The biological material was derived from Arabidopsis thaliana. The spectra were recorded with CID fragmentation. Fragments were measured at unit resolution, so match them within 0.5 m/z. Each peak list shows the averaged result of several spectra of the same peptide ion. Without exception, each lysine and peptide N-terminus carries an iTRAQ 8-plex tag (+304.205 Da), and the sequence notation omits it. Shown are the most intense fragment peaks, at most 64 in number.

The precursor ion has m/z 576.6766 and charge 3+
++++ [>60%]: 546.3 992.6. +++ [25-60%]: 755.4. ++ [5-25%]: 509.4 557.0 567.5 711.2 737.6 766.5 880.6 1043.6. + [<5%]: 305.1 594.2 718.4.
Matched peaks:
546.3 b7++
718.4 y4-H2O
766.5 b4
992.6 b6
Match: AFQDLIVEGK (about even, 60%)